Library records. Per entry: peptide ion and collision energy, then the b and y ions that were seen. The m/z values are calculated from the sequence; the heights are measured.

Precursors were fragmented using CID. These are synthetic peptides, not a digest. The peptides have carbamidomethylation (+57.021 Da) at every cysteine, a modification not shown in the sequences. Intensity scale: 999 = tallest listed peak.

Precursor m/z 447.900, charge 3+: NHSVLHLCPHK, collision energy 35
147.1128; 74 [y1]
191.1159; 7 [y3++]
252.1091; 320 [b2]
271.1312; 4 [y4++]
276.1505; 37 [b5++]
284.1717; 41 [y2]
327.6732; 120 [y5++]
339.1411; 81 [b3]
344.6799; 300 [b6++]
381.2245; 76 [y3]
396.2027; 132 [y6++]
401.2219; 140 [b7++]
438.2096; 175 [b4]
452.7447; 27 [y7++]
481.2373; 99 [b8++]
502.2789; 77 [y8++]
529.7637; 13 [b9++]
541.2551; 135 [y4]
545.7949; 999 [y9++]
551.2936; 160 [b5]
598.2931; 594 [b10++]
614.3244; 54 [y10++]
654.3392; 205 [y5]
688.3525; 60 [b6]
791.3981; 4 [y6]
801.4366; 27 [b7]
904.4822; 2 [y7]
961.4672; 42 [b8]
1058.5200; 3 [b9]

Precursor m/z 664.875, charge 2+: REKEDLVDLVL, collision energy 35
231.1703; 23 [y2]
286.1510; 26 [b2]
344.2544; 13 [y3]
414.2459; 26 [b3]
435.7376; 48 [b7++]
459.2813; 10 [y4]
493.2511; 189 [b8++]
522.3028; 12 [y9++]
543.2885; 512 [b4]
549.7931; 619 [b9++]
558.3497; 19 [y5]
586.8241; 25 [y10++]
599.3273; 999 [b10++]
658.3155; 58 [b5]
771.3995; 68 [b6]
786.4608; 5 [y7]
870.4680; 132 [b7]
915.5034; 3 [y8]
985.4949; 107 [b8]
1043.5983; 5 [y9]
1098.5790; 111 [b9]
1172.6409; 1 [y10]
1197.6473; 6 [b10]

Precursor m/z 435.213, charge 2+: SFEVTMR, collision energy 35
175.1190; 23 [y1]
235.1077; 416 [b2]
306.1594; 53 [y2]
318.1627; 18 [y5++]
364.1503; 197 [b3]
391.6969; 36 [y6++]
407.2071; 261 [y3]
463.2187; 116 [b4]
506.2755; 312 [y4]
564.2664; 24 [b5]
635.3181; 999 [y5]
695.3069; 11 [b6]
782.3865; 2 [y6]

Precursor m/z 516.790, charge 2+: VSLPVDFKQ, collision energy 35
147.0764; 6 [y1]
187.1077; 37 [b2]
269.1370; 1 [y4++]
275.1714; 73 [y2]
300.1918; 39 [b3]
318.6712; 1 [y5++]
367.1976; 176 [y6++]
397.2445; 9 [b4]
422.2398; 64 [y3]
423.7396; 438 [y7++]
443.7553; 4 [b8++]
467.2556; 9 [y8++]
496.3130; 20 [b5]
537.2667; 55 [y4]
611.3399; 37 [b6]
636.3351; 32 [y5]
733.3879; 999 [y6]
758.4083; 41 [b7]
846.4720; 117 [y7]
886.5033; 60 [b8]
933.5040; 32 [y8]

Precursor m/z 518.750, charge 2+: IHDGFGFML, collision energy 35
212.1030; 3 [b4++]
251.1503; 27 [b2]
263.1424; 397 [y2]
314.1479; 7 [b6++]
366.1772; 21 [b3]
387.6821; 79 [b7++]
410.2108; 40 [y3]
423.1987; 25 [b4]
453.2024; 705 [b8++]
462.2076; 84 [y8++]
467.2323; 48 [y4]
570.2671; 105 [b5]
614.3007; 17 [y5]
627.2885; 66 [b6]
671.3221; 16 [y6]
774.3569; 999 [b7]
786.3491; 27 [y7]
905.3975; 897 [b8]
923.4080; 14 [y8]

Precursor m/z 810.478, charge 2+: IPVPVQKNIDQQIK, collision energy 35
260.1969; 27 [y2]
310.2125; 57 [b3]
388.2554; 24 [y3]
407.2653; 34 [b4]
429.7376; 7 [y7++]
495.3108; 21 [b9++]
506.3337; 55 [b5]
516.3140; 192 [y4]
552.8242; 44 [b10++]
607.3486; 59 [y10++]
631.3409; 87 [y5]
634.3923; 77 [b6]
655.8750; 999 [y11++]
705.4092; 172 [y12++]
737.4248; 140 [b13++]
744.4250; 90 [y6]
753.9355; 265 [y13++]
762.4872; 74 [b7]
858.4680; 144 [y7]
876.5302; 15 [b8]
986.5629; 91 [y8]
989.6143; 37 [b9]
1104.6411; 298 [b10]
1114.6215; 76 [y9]
1213.6899; 19 [y10]
1232.6997; 31 [b11]
1310.7427; 329 [y11]
1360.7583; 36 [b12]
1409.8110; 53 [y12]
1473.8424; 76 [b13]
1506.8639; 4 [y13]

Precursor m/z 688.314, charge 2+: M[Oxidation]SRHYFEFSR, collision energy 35
235.0747; 47 [b2]
262.1510; 74 [y2]
343.1689; 44 [y5++]
346.1527; 44 [b5++]
391.1758; 286 [b3]
409.2194; 999 [y3]
419.6869; 51 [b6++]
484.2082; 177 [b7++]
493.2299; 115 [y7++]
528.2347; 118 [b4]
538.2620; 139 [y4]
557.7424; 364 [b8++]
571.2805; 248 [y8++]
601.2584; 177 [b9++]
614.7965; 289 [y9++]
685.3304; 19 [y5]
691.2980; 19 [b5]
838.3665; 132 [b6]
848.3937; 229 [y6]
967.4091; 806 [b7]
985.4526; 854 [y7]
1114.4774; 82 [b8]
1141.5537; 7 [y8]
1201.5095; 199 [b9]
1228.5858; 18 [y9]

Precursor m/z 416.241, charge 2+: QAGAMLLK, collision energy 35
147.1128; 269 [y1]
200.1030; 76 [b2]
252.6644; 34 [y4++]
257.1244; 13 [b3]
260.1969; 529 [y2]
288.1829; 21 [y5++]
316.6936; 132 [y6++]
328.1616; 14 [b4]
373.2809; 569 [y3]
459.2020; 8 [b5]
504.3214; 999 [y4]
572.2861; 12 [b6]
575.3585; 34 [y5]
632.3800; 341 [y6]
685.3702; 46 [b7]
703.4171; 20 [y7]